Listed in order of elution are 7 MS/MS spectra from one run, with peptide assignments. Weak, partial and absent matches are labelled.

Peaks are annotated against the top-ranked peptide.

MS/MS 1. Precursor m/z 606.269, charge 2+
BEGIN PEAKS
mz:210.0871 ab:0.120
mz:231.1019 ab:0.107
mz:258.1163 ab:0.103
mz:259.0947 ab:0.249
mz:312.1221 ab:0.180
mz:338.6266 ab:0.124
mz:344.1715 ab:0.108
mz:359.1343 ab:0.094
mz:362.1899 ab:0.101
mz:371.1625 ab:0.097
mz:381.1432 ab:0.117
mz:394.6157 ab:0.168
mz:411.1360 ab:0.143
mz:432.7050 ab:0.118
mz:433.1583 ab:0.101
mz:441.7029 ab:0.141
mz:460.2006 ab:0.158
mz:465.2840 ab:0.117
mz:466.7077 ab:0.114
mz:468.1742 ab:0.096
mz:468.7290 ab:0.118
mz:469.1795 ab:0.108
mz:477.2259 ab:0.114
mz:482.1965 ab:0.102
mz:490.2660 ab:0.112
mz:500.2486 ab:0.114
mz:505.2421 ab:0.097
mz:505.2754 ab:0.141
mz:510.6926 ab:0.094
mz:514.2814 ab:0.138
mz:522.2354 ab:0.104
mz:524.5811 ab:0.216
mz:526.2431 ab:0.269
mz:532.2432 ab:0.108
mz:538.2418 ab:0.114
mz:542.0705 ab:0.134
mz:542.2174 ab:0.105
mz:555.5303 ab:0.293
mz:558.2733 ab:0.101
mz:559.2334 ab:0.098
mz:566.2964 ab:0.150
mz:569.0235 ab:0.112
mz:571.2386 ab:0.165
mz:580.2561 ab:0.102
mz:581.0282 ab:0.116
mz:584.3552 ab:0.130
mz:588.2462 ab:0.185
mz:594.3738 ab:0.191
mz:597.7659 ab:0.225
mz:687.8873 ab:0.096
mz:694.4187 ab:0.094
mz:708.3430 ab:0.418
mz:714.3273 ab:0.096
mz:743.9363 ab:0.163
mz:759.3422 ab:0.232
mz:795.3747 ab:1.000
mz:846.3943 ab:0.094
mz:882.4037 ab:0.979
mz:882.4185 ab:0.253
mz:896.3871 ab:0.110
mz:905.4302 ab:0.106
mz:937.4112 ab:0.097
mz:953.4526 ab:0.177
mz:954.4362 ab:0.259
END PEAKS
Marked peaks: y(6) (708.3430) | y(7) +S (795.3747) | y(8) +S (882.4037) | y(8)(2+) (441.7029) | y(9) +A (953.4526) | y(9)(2+) (477.2259) | b(2) +EE (259.0947) | b(9)(2+) (466.7077) | y(8)-H2O(2+) (432.7050) | b(3)-H2O (312.1221) | a(2) (231.1019)
Top candidate: EEASSTGRNFN
Probability: 0.99
Theoretical neutral mass: 1210.5214 Da
Cleavages seen: 5 of 10
Observed mass: 1210.523 Da
Residues whose order the peaks leave open: T6-N9, F10-N11

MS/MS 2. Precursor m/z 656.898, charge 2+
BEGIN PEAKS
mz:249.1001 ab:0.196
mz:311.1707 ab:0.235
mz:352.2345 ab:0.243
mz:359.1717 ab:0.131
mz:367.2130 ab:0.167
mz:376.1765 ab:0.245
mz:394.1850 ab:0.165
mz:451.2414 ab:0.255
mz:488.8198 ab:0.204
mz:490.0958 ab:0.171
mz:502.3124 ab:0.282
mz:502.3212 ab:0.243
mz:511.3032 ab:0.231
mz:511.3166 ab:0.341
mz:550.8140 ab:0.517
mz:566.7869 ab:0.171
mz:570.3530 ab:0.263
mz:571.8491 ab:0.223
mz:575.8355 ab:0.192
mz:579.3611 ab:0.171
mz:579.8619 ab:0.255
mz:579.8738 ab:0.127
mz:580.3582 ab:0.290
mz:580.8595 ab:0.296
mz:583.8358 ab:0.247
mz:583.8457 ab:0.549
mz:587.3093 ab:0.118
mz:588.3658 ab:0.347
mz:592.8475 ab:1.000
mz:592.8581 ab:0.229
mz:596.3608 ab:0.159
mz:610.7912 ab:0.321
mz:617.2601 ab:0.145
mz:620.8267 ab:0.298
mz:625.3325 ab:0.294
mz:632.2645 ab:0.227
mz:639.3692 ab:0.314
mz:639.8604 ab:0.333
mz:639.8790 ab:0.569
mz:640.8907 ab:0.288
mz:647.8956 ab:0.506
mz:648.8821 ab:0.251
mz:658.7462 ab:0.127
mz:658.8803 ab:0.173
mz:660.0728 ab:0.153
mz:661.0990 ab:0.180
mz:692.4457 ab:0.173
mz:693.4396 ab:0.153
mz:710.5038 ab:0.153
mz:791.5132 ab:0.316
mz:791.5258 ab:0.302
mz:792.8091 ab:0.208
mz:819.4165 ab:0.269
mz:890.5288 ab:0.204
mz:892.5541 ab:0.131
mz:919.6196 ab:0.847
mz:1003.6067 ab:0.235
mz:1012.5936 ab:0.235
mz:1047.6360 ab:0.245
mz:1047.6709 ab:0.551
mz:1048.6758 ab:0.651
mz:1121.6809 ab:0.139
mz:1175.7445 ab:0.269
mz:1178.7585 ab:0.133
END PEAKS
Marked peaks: y(4) (579.3611) | y(5) +L (692.4457) | y(6) +V (791.5132) | y(7) +K (919.6196) | y(8) +Q (1047.6709) | y(9) +Q (1175.7445) | y(9)(2+) (588.3658) | b(3) +HQQ (394.1850) | b(7) (890.5288) | b(8) +L (1003.6067) | b(8)(2+) (502.3124) | b(9)(2+) +Y (583.8457) | y(9)-NH3(2+) (579.8619) | b(2)-NH3 (249.1001) | b(3)-H2O (376.1765) | precursor-H2O(2+) (647.8956) | y(9)-NH3(2+) isotope (580.3582) | y(9)-NH3(2+) 2nd isotope (580.8595) | y(8) isotope (1048.6758)
Top candidate: HQQKVLRLYK
Probability: 0.99
Theoretical neutral mass: 1311.7775 Da
Cleavages seen: 9 of 9
Protein's organism: Mus musculus
Observed mass: 1311.781 Da
Residues whose order the peaks leave open: none

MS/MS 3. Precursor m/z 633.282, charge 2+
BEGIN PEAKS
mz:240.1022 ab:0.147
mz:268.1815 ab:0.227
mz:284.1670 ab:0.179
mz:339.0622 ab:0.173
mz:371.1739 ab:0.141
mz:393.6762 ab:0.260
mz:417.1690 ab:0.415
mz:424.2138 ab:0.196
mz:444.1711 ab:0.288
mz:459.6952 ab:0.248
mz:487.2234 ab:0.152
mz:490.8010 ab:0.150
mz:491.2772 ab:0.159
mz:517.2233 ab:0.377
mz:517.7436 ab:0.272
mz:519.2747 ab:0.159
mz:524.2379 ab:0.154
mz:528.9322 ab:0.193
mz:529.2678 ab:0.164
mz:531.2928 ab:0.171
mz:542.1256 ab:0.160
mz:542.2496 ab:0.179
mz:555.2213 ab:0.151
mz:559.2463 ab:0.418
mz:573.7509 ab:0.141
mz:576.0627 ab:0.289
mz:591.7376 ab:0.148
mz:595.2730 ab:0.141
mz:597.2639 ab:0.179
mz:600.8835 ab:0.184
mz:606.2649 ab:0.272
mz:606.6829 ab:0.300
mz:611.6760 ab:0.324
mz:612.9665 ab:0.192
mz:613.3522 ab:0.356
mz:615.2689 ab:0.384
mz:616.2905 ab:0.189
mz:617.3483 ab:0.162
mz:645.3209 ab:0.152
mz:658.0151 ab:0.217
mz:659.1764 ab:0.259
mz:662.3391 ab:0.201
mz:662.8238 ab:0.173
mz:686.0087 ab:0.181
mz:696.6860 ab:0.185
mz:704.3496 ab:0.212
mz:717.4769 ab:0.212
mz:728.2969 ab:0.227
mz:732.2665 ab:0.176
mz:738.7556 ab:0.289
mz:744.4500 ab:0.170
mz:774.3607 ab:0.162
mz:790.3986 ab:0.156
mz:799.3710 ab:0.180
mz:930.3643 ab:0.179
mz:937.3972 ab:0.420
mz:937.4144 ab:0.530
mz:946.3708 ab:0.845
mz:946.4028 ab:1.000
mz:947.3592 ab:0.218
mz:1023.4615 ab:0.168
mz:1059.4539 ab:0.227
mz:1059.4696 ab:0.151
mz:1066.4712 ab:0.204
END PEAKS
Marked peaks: y(9) (937.4144) | b(5) (444.1711) | b(10) (946.3708) | b(11) +L (1059.4539) | b(12)(2+) +S (573.7509) | y(11)-H2O(2+) (524.2379)
Top candidate: [Acetyl]-ASGADSKGDDLST
Probability: 0.90
Theoretical neutral mass: 1264.5419 Da
Cleavages seen: 5 of 12
Protein's organism: Mus musculus
Observed mass: 1264.549 Da
Residues whose order the peaks leave open: A1-A4, S6-D10

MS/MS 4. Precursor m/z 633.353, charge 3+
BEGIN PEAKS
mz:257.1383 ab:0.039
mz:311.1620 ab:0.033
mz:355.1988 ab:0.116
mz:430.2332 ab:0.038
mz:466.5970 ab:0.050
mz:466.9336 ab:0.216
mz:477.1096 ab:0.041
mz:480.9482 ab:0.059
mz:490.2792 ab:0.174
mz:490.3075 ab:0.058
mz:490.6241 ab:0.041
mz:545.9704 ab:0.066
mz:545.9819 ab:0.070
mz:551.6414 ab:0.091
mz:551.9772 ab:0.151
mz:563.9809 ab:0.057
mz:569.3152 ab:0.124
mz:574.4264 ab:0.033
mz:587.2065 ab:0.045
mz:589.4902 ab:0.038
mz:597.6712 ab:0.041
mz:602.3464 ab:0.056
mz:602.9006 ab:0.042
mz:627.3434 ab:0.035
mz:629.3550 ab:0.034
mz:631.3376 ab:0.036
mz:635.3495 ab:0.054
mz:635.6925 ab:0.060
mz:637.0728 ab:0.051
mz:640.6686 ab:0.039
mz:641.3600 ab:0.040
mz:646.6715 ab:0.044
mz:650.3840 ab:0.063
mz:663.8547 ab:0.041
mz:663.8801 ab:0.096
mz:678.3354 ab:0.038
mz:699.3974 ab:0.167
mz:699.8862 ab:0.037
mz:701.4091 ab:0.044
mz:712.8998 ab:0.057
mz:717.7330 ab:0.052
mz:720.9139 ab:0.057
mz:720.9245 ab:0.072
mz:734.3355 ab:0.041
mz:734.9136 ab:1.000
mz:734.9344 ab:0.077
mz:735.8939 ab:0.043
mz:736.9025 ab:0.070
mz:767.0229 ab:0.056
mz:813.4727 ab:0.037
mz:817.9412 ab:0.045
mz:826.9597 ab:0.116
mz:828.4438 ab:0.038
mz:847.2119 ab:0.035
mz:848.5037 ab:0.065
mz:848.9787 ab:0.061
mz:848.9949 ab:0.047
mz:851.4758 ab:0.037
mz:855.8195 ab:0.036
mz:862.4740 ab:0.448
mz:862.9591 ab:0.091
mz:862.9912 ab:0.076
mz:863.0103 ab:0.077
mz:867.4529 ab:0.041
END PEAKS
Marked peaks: y(5) (430.2332) | b(14)(2+) (663.8801) | b(15)(2+) +A (699.3974) | b(16)(2+) +A (734.9136) | b(18)(2+) +PS (826.9597) | b(19)(2+) +A (862.4740) | int. PSAV (355.1988)
Top candidate: AAPRRAPAAQPPAAAAPSAVG
Probability: 0.90
Theoretical neutral mass: 1897.0282 Da
Cleavages seen: 5 of 20
Observed mass: 1897.037 Da
Residues whose order the peaks leave open: A1-A14, P17-S18, V20-G21

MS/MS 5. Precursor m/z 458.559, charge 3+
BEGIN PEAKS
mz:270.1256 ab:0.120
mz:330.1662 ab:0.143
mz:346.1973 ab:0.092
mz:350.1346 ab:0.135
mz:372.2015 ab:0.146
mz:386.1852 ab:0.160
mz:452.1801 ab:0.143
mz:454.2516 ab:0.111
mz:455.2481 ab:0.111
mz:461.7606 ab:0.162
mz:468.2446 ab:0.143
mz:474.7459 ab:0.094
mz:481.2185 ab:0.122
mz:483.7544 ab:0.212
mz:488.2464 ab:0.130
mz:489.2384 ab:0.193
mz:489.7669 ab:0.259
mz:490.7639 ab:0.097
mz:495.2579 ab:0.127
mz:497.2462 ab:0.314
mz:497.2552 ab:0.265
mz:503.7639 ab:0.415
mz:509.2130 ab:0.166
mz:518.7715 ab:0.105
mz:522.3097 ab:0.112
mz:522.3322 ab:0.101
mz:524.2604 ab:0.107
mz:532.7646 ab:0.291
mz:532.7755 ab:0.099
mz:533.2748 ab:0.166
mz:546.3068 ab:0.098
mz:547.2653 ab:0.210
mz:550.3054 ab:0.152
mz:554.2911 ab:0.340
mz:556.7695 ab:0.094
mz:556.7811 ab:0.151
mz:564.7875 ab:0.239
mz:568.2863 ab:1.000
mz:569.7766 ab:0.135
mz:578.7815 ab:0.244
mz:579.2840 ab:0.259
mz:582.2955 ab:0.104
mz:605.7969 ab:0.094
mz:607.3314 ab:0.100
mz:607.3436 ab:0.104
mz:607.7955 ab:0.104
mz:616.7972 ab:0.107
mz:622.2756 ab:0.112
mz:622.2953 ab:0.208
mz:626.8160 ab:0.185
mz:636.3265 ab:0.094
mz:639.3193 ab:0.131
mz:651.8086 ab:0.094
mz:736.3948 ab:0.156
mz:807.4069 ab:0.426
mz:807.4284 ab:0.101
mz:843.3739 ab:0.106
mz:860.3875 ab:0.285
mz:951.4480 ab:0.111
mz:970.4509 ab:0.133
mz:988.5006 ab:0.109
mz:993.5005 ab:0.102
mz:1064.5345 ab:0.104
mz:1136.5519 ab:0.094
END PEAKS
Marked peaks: y(9) (860.3875) | y(13)(2+) (651.8086) | b(4) (386.1852) | b(10)(2+) (468.2446) | b(11)(2+) +A (503.7639) | b(12)(2+) +E (568.2863) | y(3)-H2O (350.1346) | b(5)-NH3 (497.2462) | b(11)-NH3(2+) (495.2579) | int. WGK (372.2015)
Top candidate: AAWGKVGGHAAEYG
Probability: 0.45
Alternatives: AAWGKIGGHGAEYG (prob. 0.40)
More than one sequence is compatible with the scan.
Observed mass: 1372.655 Da

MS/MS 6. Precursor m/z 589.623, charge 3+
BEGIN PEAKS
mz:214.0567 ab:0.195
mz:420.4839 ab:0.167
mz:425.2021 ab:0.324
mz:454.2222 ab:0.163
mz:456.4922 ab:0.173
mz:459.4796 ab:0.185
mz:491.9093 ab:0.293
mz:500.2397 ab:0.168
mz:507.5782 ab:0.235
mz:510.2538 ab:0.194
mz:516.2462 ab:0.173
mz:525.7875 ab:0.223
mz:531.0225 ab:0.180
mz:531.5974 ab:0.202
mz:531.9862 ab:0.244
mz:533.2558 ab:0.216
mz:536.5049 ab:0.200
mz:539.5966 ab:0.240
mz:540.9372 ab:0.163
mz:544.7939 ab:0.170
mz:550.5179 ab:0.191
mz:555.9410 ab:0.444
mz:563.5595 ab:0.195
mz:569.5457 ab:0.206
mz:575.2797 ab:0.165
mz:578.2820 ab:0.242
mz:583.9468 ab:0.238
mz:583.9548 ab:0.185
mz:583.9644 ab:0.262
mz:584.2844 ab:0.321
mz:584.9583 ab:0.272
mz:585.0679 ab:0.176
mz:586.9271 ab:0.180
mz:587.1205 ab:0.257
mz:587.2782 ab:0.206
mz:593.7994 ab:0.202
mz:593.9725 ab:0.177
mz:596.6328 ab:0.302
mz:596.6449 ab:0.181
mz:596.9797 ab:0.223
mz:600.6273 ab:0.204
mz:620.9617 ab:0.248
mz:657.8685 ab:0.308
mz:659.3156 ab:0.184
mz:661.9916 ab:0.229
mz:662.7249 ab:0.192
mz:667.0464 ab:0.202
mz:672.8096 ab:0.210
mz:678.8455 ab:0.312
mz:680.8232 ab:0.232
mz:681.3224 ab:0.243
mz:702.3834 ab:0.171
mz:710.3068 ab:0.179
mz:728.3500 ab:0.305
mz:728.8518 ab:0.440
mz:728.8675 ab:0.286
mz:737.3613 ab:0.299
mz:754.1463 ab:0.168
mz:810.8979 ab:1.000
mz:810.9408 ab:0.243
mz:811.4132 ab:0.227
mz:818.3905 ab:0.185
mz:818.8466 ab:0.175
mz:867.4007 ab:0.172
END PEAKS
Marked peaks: y(15)(3+) (555.9410) | b(10)(2+) (533.2558) | b(13)(2+) +AHS (680.8232) | b(14)(2+) +I (737.3613) | b(15)(2+) +F (810.8979) | b(14)-H2O(2+) (728.3500) | b(14)-NH3(2+) (728.8518) | precursor-NH3(3+) (583.9468) | precursor-NH3(3+) isotope (584.2844) | b(13)(2+) isotope (681.3224)
Top candidate: TPKHSLGDNDAHSIFQ
Probability: 0.85
Theoretical neutral mass: 1765.8384 Da
Cleavages seen: 5 of 15
Protein's organism: Mus musculus
Observed mass: 1765.847 Da
Residues whose order the peaks leave open: P2-D10, A11-S13

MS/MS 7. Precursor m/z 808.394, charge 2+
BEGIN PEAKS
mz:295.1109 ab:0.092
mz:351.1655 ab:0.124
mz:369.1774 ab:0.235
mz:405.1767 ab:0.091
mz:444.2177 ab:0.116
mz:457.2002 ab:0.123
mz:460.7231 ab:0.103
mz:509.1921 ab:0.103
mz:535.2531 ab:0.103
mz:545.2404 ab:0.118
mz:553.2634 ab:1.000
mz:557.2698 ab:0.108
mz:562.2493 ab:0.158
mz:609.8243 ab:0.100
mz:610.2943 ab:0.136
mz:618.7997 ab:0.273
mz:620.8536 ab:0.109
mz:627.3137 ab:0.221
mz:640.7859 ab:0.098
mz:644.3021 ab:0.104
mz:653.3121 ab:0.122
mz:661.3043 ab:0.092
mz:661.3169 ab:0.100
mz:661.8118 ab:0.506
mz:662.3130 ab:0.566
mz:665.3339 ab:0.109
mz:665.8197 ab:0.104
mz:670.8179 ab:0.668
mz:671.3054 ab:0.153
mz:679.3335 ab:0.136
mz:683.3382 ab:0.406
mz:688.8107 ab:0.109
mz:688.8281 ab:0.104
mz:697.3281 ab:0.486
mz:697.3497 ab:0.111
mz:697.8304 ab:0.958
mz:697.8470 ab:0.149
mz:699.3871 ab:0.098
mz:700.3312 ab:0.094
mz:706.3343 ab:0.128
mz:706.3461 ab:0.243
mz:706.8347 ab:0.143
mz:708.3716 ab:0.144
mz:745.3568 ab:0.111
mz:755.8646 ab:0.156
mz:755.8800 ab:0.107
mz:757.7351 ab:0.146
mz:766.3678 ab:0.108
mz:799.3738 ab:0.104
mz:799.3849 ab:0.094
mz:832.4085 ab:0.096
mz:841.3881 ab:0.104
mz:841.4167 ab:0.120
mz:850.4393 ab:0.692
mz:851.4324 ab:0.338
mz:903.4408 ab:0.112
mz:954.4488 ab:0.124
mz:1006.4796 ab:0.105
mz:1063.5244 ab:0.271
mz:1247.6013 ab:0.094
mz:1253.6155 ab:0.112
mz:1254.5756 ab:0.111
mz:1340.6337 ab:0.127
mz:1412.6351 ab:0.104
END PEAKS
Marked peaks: y(7) (679.3335) | y(8) +S (766.3678) | y(11) +PSL (1063.5244) | y(13) +PS (1247.6013) | b(4) (369.1774) | b(6) +PS (553.2634) | b(9) +PSL (850.4393) | b(13) (1253.6155) | b(14) +S (1340.6337) | y(7)-H2O (661.3169) | b(4)-H2O (351.1655) | b(6)-H2O (535.2531) | b(9)-H2O (832.4085) | b(11)-H2O (1006.4796) | precursor-H2O(2+) (799.3849)
Top candidate: PSPSPSPSLSSTQSAVS
Probability: 0.90
Theoretical neutral mass: 1614.7737 Da
Cleavages seen: 6 of 16
Protein's organism: Mus musculus
Observed mass: 1614.773 Da
Residues whose order the peaks leave open: P1-S4, P5-S6, P7-L9, S11-Q13, A15-S17

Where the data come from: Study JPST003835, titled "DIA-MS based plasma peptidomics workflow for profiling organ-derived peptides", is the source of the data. This sample is of Mus musculus origin. The experiment did not involve protease digestion of the sample. Instrument | timsTOF HT.